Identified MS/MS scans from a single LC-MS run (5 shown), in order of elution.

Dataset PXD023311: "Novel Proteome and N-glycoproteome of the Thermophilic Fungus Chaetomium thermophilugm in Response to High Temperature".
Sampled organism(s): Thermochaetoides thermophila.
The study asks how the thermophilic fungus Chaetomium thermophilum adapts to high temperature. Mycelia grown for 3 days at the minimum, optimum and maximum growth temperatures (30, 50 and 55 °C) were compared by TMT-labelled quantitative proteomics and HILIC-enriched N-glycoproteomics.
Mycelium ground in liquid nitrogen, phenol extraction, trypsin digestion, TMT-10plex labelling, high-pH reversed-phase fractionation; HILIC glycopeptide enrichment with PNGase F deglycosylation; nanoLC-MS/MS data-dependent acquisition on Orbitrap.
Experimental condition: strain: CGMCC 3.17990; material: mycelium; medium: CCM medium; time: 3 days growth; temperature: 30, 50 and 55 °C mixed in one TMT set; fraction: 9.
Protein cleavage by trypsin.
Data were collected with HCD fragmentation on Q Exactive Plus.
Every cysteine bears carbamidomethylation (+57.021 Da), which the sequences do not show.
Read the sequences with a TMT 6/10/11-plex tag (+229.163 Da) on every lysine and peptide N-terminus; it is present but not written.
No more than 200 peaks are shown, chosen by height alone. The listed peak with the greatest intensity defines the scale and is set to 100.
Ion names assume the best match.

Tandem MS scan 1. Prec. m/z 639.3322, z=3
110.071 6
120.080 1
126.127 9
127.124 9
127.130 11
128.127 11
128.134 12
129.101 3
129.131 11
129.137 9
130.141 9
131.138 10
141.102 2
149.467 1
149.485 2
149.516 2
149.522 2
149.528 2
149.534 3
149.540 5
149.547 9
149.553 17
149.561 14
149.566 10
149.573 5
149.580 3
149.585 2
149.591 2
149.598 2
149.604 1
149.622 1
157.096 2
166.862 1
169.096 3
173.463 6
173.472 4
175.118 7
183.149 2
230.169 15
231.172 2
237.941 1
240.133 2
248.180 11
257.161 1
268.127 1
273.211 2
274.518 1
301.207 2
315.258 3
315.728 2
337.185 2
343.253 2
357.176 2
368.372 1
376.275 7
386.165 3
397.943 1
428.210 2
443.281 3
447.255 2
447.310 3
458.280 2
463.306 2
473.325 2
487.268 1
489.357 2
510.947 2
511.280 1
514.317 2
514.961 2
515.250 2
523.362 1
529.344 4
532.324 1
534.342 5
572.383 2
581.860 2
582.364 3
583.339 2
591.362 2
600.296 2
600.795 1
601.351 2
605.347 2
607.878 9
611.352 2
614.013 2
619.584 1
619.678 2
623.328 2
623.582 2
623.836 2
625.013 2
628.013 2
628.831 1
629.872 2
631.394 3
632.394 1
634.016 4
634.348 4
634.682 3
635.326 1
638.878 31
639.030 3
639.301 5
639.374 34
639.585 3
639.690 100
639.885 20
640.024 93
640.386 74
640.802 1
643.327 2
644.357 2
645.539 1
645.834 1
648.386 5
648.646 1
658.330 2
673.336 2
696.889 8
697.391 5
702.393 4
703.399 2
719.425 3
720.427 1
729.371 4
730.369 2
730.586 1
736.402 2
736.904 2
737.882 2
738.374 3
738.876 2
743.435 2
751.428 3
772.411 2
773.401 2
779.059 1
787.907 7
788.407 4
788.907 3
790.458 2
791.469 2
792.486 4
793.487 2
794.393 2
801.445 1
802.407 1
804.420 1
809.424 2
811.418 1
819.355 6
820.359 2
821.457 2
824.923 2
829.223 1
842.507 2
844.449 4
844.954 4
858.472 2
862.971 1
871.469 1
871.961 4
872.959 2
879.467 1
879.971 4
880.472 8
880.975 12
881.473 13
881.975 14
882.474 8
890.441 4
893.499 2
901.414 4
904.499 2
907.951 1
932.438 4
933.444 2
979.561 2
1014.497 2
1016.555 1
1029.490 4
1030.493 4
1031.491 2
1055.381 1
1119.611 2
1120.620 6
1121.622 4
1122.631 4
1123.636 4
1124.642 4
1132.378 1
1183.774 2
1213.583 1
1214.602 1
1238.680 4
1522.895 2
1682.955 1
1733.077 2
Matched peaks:
| m/z | ion |
|---|---|
| 126.13 | reporter ion |
| 127.12 | reporter ion |
| 127.13 | reporter ion |
| 128.13 | reporter ion |
| 128.13 | reporter ion |
| 129.13 | reporter ion |
| 129.14 | reporter ion |
| 130.14 | reporter ion |
| 131.14 | reporter ion |
| 175.12 | y1+ |
| 230.17 | cleaved tag |
| 231.17 | cleaved tag M+1 |
| 273.21 | a1+ |
| 301.21 | b1+ |
| 443.28 | b3+ |
| 514.32 | b4+ |
| 515.25 | y9++ |
| 583.34 | b5-H2O+ |
| 601.35 | b5+ |
| 702.39 | b6+ |
| 703.40 | b6+ M+1 |
| 819.36 | y7+ |
| 820.36 | y7+ M+1 |
| 932.44 | y8+ |
| 933.44 | y8+ M+1 |
| 1029.49 | y9+ |
| 1030.49 | y9+ M+1 |
| 1031.49 | y9+ M+2 |
| 1213.58 | y11+ |
Proposed peptide: AAAASTPSPLGNEEQSR isolated at M+1
Conf.: fairly confident
Calculated mass: 1913.9646 Da | Share of listed intensity explained: 16% | Order taken from the database: P7-S8, G11-S16

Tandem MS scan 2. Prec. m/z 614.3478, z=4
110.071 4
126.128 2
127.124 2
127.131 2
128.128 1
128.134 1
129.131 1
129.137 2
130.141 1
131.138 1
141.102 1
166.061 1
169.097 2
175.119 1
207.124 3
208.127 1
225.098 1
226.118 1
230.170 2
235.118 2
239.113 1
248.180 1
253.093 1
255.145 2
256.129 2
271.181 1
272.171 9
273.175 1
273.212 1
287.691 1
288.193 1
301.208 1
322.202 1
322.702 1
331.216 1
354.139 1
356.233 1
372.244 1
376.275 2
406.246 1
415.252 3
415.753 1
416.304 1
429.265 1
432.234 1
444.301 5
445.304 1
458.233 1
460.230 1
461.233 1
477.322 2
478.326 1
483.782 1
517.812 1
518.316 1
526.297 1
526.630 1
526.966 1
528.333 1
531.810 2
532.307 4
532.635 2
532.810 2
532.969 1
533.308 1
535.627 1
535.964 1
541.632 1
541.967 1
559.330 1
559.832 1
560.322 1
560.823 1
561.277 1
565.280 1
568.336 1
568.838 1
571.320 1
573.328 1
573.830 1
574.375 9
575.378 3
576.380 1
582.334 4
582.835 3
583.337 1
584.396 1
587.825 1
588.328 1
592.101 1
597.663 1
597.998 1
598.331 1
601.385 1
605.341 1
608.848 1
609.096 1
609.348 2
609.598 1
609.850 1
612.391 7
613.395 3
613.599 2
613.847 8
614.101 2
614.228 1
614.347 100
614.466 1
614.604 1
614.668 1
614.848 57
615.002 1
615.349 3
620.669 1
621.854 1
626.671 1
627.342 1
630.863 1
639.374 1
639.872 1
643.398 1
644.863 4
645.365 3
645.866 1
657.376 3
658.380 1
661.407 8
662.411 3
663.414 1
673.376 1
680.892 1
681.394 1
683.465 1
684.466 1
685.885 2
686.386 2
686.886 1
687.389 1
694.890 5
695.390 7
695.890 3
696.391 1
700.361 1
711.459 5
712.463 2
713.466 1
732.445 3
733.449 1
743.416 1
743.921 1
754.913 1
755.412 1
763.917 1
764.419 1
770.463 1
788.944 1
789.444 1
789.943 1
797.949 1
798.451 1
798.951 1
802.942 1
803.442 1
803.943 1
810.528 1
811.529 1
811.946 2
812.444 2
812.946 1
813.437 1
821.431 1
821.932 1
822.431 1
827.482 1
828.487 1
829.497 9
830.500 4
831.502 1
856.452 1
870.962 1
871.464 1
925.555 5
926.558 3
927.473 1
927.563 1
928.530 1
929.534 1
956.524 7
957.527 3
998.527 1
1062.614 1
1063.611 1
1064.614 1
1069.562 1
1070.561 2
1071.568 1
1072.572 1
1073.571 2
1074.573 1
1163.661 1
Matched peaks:
| m/z | ion |
|---|---|
| 110.07 | imm. H |
| 126.13 | reporter ion |
| 127.12 | reporter ion |
| 127.13 | reporter ion |
| 128.13 | reporter ion |
| 128.13 | reporter ion |
| 129.13 | reporter ion |
| 129.14 | reporter ion |
| 130.14 | reporter ion |
| 131.14 | reporter ion |
| 141.10 | internal-PA-CO |
| 169.10 | internal-PA |
| 207.12 | internal-PH-CO |
| 208.13 | internal-PH-CO M+1 |
| 225.10 | internal-DH-CO |
| 226.12 | internal-PQ |
| 230.17 | cleaved tag |
| 235.12 | internal-PH |
| 239.11 | internal-HT |
| 253.09 | internal-DH |
| 256.13 | internal-PAS |
| 287.69 | y3++ |
| 288.19 | y3++ M+1 |
| 322.20 | y4-H2O++ |
| 322.70 | y4-H2O++ M+1 |
| 331.22 | b1+ |
| 354.14 | internal-DHT |
| 376.28 | y1+ |
| 406.25 | y6-H2O++ |
| 415.25 | y6++ |
| 415.75 | y6++ M+1 |
| 416.30 | a2+ |
| 444.30 | b2+ |
| 445.30 | b2+ M+1 |
| 460.23 | internal-PQPH |
| 461.23 | internal-PQPH M+1 |
| 477.32 | y2+ |
| 478.33 | y2+ M+1 |
| 483.78 | y7++ |
| 531.81 | b8++ |
| 532.31 | y8++ |
| 532.81 | y8++ M+1 |
| 533.31 | y8++ M+2 |
| 541.63 | b13+++ |
| 541.97 | b13+++ M+1 |
| 573.33 | b9-H2O++ |
| 573.83 | b9-H2O++ M+1 |
| 574.38 | y3+ |
| 575.38 | y3+ M+1 |
| 576.38 | y3+ M+2 |
| 582.33 | b9++ |
| 582.84 | b9++ M+1 |
| 583.34 | b9++ M+2 |
| 584.40 | a4+ |
| 587.83 | y9-NH3++ |
| 588.33 | y9-NH3++ M+1 |
| 597.66 | b15+++ |
| 598.00 | b15+++ M+1 |
| 598.33 | b15+++ M+2 |
| 609.10 | prec-H2O++++ |
| 609.35 | prec-NH3++++ |
| 609.60 | prec-NH3++++ M+1 |
| 609.85 | prec-NH3++++ M+2 |
| 612.39 | b4+ |
| 613.40 | b4+ M+1 |
| 613.60 | prec++++ |
| 613.85 | prec++++ M+1 |
| 614.10 | prec++++ M+2 |
| 614.35 | prec++++ M+3 |
| 621.85 | b10-H2O++ |
| 626.67 | b16+++ |
| 630.86 | b10++ |
| 643.40 | y4-H2O+ |
| 644.86 | y10++ |
| 645.37 | y10++ M+1 |
| 645.87 | y10++ M+2 |
| 661.41 | y4+ |
| 662.41 | y4+ M+1 |
| 663.41 | y4+ M+2 |
| 683.47 | a5+ |
| 684.47 | a5+ M+1 |
| 685.89 | b11-H2O++ |
| 686.39 | b11-H2O++ M+1 |
| 686.89 | b11-H2O++ M+2 |
| 687.39 | b11-H2O++ M+3 |
| 694.89 | b11++ |
| 695.39 | y11++ |
| 695.89 | y11++ M+1 |
| 696.39 | y11++ M+2 |
| 711.46 | b5+ |
| 712.46 | b5+ M+1 |
| 713.47 | b5+ M+2 |
| 732.45 | y5+ |
| 733.45 | y5+ M+1 |
| 743.42 | b12++ |
| 743.92 | b12++ M+1 |
| 754.91 | y12-H2O++ |
| 755.41 | y12-H2O++ M+1 |
| 763.92 | y12++ |
| 764.42 | y12++ M+1 |
| 802.94 | b13-H2O++ |
| 803.44 | b13-H2O++ M+1 |
| 803.94 | b13-H2O++ M+2 |
| 810.53 | b6+ |
| 811.53 | b6+ M+1 |
| 811.95 | b13++ |
| 812.44 | b13++ M+1 |
| 812.95 | b13++ M+2 |
| 821.43 | y13++ |
| 821.93 | y13++ M+1 |
| 822.43 | y13++ M+2 |
| 829.50 | y6+ |
| 830.50 | y6+ M+1 |
| 831.50 | y6+ M+2 |
| 870.96 | y14++ |
| 871.46 | y14++ M+1 |
| 925.56 | b7+ |
| 926.56 | b7+ M+1 |
| 927.56 | b7+ M+2 |
| 1062.61 | b8+ |
| 1063.61 | y8+ |
| 1064.61 | y8+ M+1 |
| 1163.66 | b9+ |
Proposed peptide: TIPAVVDHTPQPHPASPTK isolated at M+3
Conf.: confident
Calculated mass: 2450.3687 Da | Share of listed intensity explained: 70% | Order taken from the database: P3-A4

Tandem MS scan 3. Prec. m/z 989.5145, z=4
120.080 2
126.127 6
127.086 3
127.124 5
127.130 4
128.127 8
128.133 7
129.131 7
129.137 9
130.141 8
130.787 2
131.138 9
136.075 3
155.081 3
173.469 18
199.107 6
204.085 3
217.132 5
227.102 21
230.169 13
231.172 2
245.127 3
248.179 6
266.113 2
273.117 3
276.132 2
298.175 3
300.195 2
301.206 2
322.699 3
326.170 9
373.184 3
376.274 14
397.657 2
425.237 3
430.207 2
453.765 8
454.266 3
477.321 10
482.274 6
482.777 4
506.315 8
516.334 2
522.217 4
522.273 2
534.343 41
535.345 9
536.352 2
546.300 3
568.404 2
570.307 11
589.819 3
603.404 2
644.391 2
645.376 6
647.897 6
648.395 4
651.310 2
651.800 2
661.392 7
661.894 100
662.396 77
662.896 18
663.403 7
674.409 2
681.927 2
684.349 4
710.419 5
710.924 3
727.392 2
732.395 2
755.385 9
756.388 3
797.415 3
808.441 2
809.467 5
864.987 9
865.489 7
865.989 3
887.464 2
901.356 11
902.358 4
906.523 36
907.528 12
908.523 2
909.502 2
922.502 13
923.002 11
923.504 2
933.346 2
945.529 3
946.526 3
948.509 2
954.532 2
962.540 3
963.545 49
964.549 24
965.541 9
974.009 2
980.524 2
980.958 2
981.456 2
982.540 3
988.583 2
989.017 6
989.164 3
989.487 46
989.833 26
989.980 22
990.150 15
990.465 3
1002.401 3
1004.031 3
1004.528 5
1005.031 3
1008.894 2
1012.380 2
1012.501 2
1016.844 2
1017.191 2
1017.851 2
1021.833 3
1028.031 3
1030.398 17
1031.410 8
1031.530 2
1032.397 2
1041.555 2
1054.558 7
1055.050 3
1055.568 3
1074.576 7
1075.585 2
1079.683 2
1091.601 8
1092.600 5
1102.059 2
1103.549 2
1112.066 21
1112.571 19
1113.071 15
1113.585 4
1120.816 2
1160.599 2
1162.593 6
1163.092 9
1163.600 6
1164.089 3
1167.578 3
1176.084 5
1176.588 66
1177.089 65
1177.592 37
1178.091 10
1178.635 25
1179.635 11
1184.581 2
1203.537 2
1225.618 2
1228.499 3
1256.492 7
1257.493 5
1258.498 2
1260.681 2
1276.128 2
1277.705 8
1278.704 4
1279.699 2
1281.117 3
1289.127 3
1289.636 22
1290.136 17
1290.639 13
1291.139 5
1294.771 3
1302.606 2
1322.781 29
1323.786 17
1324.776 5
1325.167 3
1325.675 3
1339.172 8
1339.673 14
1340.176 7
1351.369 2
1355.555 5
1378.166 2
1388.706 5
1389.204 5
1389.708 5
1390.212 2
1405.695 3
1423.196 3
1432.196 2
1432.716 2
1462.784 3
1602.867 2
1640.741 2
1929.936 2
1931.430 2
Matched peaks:
| m/z | ion |
|---|---|
| 120.08 | imm. F |
| 126.13 | reporter ion |
| 127.09 | internal-GP-CO |
| 127.12 | reporter ion |
| 127.13 | reporter ion |
| 128.13 | reporter ion |
| 128.13 | reporter ion |
| 129.13 | reporter ion |
| 129.14 | reporter ion |
| 130.14 | reporter ion |
| 131.14 | reporter ion |
| 136.08 | imm. Y |
| 155.08 | internal-GP |
| 199.11 | internal-EP-CO |
| 217.13 | internal-PF-CO |
| 227.10 | internal-EP |
| 230.17 | cleaved tag |
| 231.17 | cleaved tag M+1 |
| 245.13 | internal-PF |
| 273.12 | internal-SQG |
| 276.13 | internal-FQ |
| 301.21 | b1+ |
| 322.70 | y4-H2O++ |
| 326.17 | internal-PEV |
| 373.18 | internal-PFQ |
| 376.27 | y1+ |
| 425.24 | internal-PEVV |
| 430.21 | internal-QGPF |
| 453.77 | y6++ |
| 454.27 | y6++ M+1 |
| 477.32 | y2+ |
| 482.27 | y7++ |
| 482.78 | y7++ M+1 |
| 516.33 | y3-H2O+ |
| 522.22 | internal-PPPDD |
| 534.34 | y3+ |
| 535.35 | y3+ M+1 |
| 536.35 | y3+ M+2 |
| 546.30 | y8++ |
| 568.40 | internal-PLK |
| 570.31 | b4+ |
| 589.82 | y9++ |
| 644.39 | y4-H2O+ |
| 645.38 | y4-NH3+ |
| 661.89 | b9++ |
| 662.40 | b9++ M+1 |
| 662.90 | b9++ M+2 |
| 663.40 | b9++ M+3 |
| 684.35 | b5+ |
| 710.42 | b10++ |
| 710.92 | b10++ M+1 |
| 727.39 | a6+ |
| 755.39 | b6+ |
| 756.39 | b6+ M+1 |
| 809.47 | y5+ |
| 864.99 | b13++ |
| 865.49 | b13++ M+1 |
| 865.99 | b13++ M+2 |
| 906.52 | y6+ |
| 907.53 | y6+ M+1 |
| 922.50 | b14++ |
| 923.00 | b14++ M+1 |
| 923.50 | b14++ M+2 |
| 945.53 | y7-H2O+ |
| 946.53 | y7-H2O+ M+1 |
| 963.55 | y7+ |
| 964.55 | y7+ M+1 |
| 1004.03 | b15++ |
| 1004.53 | b15++ M+1 |
| 1005.03 | b15++ M+2 |
| 1054.56 | b16++ |
| 1074.58 | y8-NH3+ |
| 1075.59 | y8-NH3+ M+1 |
| 1091.60 | y8+ |
| 1092.60 | y8+ M+1 |
| 1103.55 | b17-NH3++ |
| 1112.07 | b17++ |
| 1112.57 | b17++ M+1 |
| 1113.07 | b17++ M+2 |
| 1167.58 | b18-H2O++ |
| 1176.59 | b18++ |
| 1177.09 | b18++ M+1 |
| 1177.59 | b18++ M+2 |
| 1178.09 | b18++ M+3 |
| 1178.64 | y9+ |
| 1179.64 | y9+ M+1 |
| 1260.68 | y10-NH3+ |
| 1277.71 | y10+ |
| 1278.70 | y10+ M+1 |
| 1279.70 | y10+ M+2 |
| 1281.12 | b20-NH3++ |
| 1289.64 | b20++ |
| 1290.14 | b20++ M+1 |
| 1290.64 | b20++ M+2 |
| 1291.14 | b20++ M+3 |
| 1322.78 | b9+ |
| 1323.79 | b9+ M+1 |
| 1339.17 | b21++ |
| 1339.67 | b21++ M+1 |
| 1340.18 | b21++ M+2 |
| 1388.71 | b22++ |
| 1389.20 | b22++ M+1 |
| 1389.71 | b22++ M+2 |
| 1390.21 | b22++ M+3 |
| 1602.87 | y13+ |
Proposed peptide: AGPDNAPLKPPPDDYTDEPEVVSQGPFQGTK isolated at M+1
Conf.: confident
Calculated mass: 3953.0303 Da | Share of listed intensity explained: 73% | Order taken from the database: G2-D4, P7-K9, P11-D13, P19-E20, F27-Q28

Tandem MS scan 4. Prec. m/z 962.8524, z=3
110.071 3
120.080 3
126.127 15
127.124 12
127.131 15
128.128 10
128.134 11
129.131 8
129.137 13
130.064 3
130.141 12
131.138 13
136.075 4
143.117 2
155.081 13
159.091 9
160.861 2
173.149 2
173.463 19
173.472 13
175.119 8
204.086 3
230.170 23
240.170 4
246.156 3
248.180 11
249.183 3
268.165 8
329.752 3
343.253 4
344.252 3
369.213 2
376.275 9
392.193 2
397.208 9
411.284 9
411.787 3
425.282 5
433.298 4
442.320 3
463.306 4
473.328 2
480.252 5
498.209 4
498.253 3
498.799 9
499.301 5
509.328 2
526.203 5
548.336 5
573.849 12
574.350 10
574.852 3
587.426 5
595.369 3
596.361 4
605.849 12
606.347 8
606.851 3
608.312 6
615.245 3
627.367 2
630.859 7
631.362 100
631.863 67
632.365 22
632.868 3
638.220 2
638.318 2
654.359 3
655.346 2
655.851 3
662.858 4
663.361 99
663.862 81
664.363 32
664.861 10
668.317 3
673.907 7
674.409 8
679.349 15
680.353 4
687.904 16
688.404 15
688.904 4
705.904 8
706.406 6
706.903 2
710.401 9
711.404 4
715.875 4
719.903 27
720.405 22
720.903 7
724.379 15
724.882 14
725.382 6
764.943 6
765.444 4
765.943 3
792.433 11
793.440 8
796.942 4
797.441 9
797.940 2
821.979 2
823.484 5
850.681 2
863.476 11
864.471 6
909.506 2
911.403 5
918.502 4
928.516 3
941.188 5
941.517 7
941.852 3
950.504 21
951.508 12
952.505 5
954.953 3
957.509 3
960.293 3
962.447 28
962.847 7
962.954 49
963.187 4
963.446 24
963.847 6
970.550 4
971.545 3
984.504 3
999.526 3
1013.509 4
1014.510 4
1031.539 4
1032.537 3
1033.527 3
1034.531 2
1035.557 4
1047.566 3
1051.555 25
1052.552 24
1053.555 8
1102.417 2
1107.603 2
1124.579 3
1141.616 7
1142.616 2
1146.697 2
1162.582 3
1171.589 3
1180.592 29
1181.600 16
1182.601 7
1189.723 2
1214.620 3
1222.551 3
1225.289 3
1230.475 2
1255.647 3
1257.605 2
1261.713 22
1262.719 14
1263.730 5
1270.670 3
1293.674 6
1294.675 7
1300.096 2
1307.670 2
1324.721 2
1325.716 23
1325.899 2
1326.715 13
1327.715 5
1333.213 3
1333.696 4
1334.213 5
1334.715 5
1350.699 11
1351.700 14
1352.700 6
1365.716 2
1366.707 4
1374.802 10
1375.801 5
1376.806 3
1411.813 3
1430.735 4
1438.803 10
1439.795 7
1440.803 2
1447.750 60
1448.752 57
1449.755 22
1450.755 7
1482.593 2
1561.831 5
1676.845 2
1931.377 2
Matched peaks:
| m/z | ion |
|---|---|
| 126.13 | reporter ion |
| 127.12 | reporter ion |
| 127.13 | reporter ion |
| 128.13 | reporter ion |
| 128.13 | reporter ion |
| 129.13 | reporter ion |
| 129.14 | reporter ion |
| 130.14 | reporter ion |
| 131.14 | reporter ion |
| 136.08 | imm. Y |
| 155.08 | internal-PG |
| 175.12 | y1+ |
| 230.17 | cleaved tag |
| 246.16 | y2+ |
| 268.17 | internal-IPG |
| 392.19 | y3-NH3+ |
| 397.21 | internal-PGIE |
| 425.28 | b3++ |
| 480.25 | y4+ |
| 498.25 | internal-PGIET |
| 498.80 | b4++ |
| 499.30 | b4++ M+1 |
| 548.34 | b5++ |
| 587.43 | b1+ |
| 605.85 | b6++ |
| 606.35 | b6++ M+1 |
| 606.85 | b6++ M+2 |
| 608.31 | y5+ |
| 654.36 | b7-H2O++ |
| 663.36 | b7++ |
| 663.86 | b7++ M+1 |
| 664.36 | b7++ M+2 |
| 664.86 | b7++ M+3 |
| 679.35 | y6+ |
| 680.35 | y6+ M+1 |
| 715.88 | y14-NH3++ |
| 719.90 | b8++ |
| 720.41 | b8++ M+1 |
| 720.90 | b8++ M+2 |
| 724.38 | y14++ |
| 724.88 | y14++ M+1 |
| 725.38 | y14++ M+2 |
| 792.43 | y7+ |
| 793.44 | y7+ M+1 |
| 796.94 | b10++ |
| 797.44 | b10++ M+1 |
| 797.94 | b10++ M+2 |
| 863.48 | y8+ |
| 864.47 | y8+ M+1 |
| 941.19 | prec-CH4SO+++ |
| 941.52 | prec-CH4SO+++ M+1 |
| 941.85 | prec-CH4SO+++ M+2 |
| 950.50 | y9+ |
| 951.51 | y9+ M+1 |
| 952.51 | y9+ M+2 |
| 1047.57 | b15++ |
| 1051.56 | y10+ |
| 1052.55 | y10+ M+1 |
| 1053.56 | y10+ M+2 |
| 1146.70 | b6-CH4SO+ |
| 1162.58 | y11-H2O+ |
| 1180.59 | y11+ |
| 1181.60 | y11+ M+1 |
| 1182.60 | y11+ M+2 |
| 1261.71 | b7-CH4SO+ |
| 1262.72 | b7-CH4SO+ M+1 |
| 1263.73 | b7-CH4SO+ M+2 |
| 1293.67 | y12+ |
| 1294.68 | y12+ M+1 |
| 1325.72 | b7+ |
| 1326.72 | b7+ M+1 |
| 1327.72 | b7+ M+2 |
| 1350.70 | y13+ |
| 1351.70 | y13+ M+1 |
| 1352.70 | y13+ M+2 |
| 1374.80 | b8-CH4SO+ |
| 1375.80 | b8-CH4SO+ M+1 |
| 1376.81 | b8-CH4SO+ M+2 |
| 1430.74 | y14-NH3+ |
| 1438.80 | b8+ |
| 1439.80 | b8+ M+1 |
| 1440.80 | b8+ M+2 |
| 1447.75 | y14+ |
| 1448.75 | y14+ M+1 |
| 1449.76 | y14+ M+2 |
| 1450.76 | y14+ M+3 |
Proposed peptide: KVYM(+15.99)VDDIPGIETSALAQAYAR isolated at M+1
Conf.: confident
Calculated mass: 2884.5410 Da | Share of listed intensity explained: 60% | Order taken from the database: V2-Y3, A19-Y20

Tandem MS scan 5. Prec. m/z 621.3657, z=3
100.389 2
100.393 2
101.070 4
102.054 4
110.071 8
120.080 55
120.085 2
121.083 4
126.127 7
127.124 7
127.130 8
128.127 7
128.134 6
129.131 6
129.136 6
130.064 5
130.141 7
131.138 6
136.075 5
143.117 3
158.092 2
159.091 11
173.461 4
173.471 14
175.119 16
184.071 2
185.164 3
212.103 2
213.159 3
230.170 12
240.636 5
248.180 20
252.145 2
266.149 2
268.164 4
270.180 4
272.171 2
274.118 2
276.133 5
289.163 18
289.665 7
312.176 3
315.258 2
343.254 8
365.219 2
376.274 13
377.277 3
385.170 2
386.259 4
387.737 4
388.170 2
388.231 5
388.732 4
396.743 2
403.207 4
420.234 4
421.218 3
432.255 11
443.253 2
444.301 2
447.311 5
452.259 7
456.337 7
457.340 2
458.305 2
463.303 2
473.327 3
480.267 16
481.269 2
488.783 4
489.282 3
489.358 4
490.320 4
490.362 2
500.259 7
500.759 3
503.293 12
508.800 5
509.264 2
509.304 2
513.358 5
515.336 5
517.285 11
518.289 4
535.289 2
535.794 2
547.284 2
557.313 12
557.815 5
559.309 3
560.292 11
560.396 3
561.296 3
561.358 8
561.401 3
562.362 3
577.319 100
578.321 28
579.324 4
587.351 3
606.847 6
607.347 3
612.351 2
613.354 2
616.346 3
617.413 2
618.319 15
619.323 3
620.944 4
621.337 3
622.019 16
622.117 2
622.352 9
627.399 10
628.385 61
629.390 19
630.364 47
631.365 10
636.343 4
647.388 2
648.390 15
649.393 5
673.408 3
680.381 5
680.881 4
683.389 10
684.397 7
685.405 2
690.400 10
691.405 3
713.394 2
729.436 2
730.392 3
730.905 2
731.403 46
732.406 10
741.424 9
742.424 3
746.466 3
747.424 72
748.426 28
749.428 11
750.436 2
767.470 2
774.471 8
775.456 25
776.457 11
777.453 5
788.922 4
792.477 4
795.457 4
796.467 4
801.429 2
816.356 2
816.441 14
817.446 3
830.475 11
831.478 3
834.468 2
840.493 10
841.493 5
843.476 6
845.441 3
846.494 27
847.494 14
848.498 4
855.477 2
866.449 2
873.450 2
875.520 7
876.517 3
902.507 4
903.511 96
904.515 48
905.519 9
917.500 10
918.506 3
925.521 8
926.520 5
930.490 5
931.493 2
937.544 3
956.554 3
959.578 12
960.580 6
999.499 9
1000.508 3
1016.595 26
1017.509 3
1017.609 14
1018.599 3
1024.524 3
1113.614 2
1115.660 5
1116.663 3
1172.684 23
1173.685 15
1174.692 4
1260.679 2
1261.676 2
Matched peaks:
| m/z | ion |
|---|---|
| 101.07 | imm. Q |
| 110.07 | imm. H |
| 120.08 | imm. F |
| 121.08 | imm. F M+1 |
| 126.13 | reporter ion |
| 127.12 | reporter ion |
| 127.13 | reporter ion |
| 128.13 | reporter ion |
| 128.13 | reporter ion |
| 129.13 | reporter ion |
| 129.14 | reporter ion |
| 130.14 | reporter ion |
| 131.14 | reporter ion |
| 158.09 | y1-NH3+ |
| 175.12 | y1+ |
| 185.16 | internal-LV-CO |
| 213.16 | internal-LV |
| 230.17 | cleaved tag |
| 240.64 | y4++ |
| 266.15 | internal-PPA |
| 268.16 | internal-GIP |
| 270.18 | internal-LVG |
| 276.13 | internal-FQ |
| 289.16 | y5++ |
| 289.67 | y5++ M+1 |
| 312.18 | y2+ |
| 315.26 | a1+ |
| 343.25 | b1+ |
| 365.22 | internal-GIPP |
| 403.21 | internal-PPAH |
| 456.34 | b2+ |
| 457.34 | b2+ M+1 |
| 480.27 | y4+ |
| 481.27 | y4+ M+1 |
| 513.36 | b3+ |
| 560.29 | y5-NH3+ |
| 561.30 | y5-NH3+ M+1 |
| 577.32 | y5+ |
| 578.32 | y5+ M+1 |
| 579.32 | y5+ M+2 |
| 628.39 | b4+ |
| 629.39 | b4+ M+1 |
| 690.40 | y6+ |
| 691.41 | y6+ M+1 |
| 730.39 | y7-NH3+ |
| 747.42 | y7+ |
| 748.43 | y7+ M+1 |
| 749.43 | y7+ M+2 |
| 750.44 | y7+ M+3 |
| 775.46 | b5+ |
| 776.46 | b5+ M+1 |
| 846.49 | y8+ |
| 847.49 | y8+ M+1 |
| 848.50 | y8+ M+2 |
| 875.52 | a6+ |
| 876.52 | a6+ M+1 |
| 903.51 | b6+ |
| 904.52 | b6+ M+1 |
| 905.52 | b6+ M+2 |
| 959.58 | y9+ |
| 960.58 | y9+ M+1 |
| 1016.60 | b7+ |
| 1115.66 | b8+ |
| 1116.66 | b8+ M+1 |
| 1172.68 | b9+ |
| 1173.69 | b9+ M+1 |
| 1174.69 | b9+ M+2 |
Proposed peptide: LLGN(+0.98)FQLVGIPPAHR
Conf.: confident
Calculated mass: 1861.0777 Da | Mass error: -1.3 ppm | Share of listed intensity explained: 57% | Order taken from the database: P12-A13